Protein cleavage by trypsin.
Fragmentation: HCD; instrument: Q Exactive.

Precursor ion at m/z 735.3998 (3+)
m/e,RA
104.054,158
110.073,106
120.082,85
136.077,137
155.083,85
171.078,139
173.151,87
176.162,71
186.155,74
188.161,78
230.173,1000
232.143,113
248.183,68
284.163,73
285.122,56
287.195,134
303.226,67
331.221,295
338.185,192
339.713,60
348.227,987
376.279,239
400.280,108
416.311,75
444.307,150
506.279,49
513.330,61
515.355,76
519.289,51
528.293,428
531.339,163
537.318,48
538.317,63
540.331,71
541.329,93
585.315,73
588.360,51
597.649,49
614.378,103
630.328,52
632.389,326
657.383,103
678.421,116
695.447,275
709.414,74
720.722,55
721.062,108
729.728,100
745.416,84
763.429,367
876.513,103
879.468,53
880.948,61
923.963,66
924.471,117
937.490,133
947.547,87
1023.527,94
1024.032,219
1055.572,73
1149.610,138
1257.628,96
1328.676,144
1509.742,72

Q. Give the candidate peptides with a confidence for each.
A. [TMT6plex]-TLSTMIASDTSGDYRK[TMT6plex]
Confidence: 0.99

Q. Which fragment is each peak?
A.
  104.054 immonium M
  136.077 immonium Y
  230.173 intact tag
  303.226 a1
  331.221 b1
  339.713 y3-NH3 2+
  348.227 y3 2+
  376.279 y1
  416.311 a2
  444.307 b2
  513.330 b3-H2O
  515.355 y2-NH3
  519.289 y7-H2O 2+
  528.293 y7 2+
  531.339 b3
  614.378 b4-H2O
  632.389 b4
  678.421 y3-NH3
  695.447 y3
  729.728 p-NH3 3+
  745.416 b5-H2O
  763.429 b5
  876.513 b6
  880.948 y14 2+
  937.490 y15 2+
  947.547 b7
  1055.572 y7
  1149.610 b9
  1328.676 y10
  1509.742 b13

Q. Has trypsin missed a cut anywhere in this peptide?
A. The peptide has 1, after R15.

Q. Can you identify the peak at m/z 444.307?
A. m/z 444.307 is labelled b2, which refers to the first 2 residues (TL), charge 1+.

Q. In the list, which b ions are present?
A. b1, b2, b3, b4, b5, b6, b7, b9 and b13.

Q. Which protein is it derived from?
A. Annexin A7 (Anxa7, Q07076, Mus musculus), residues 440 to 455.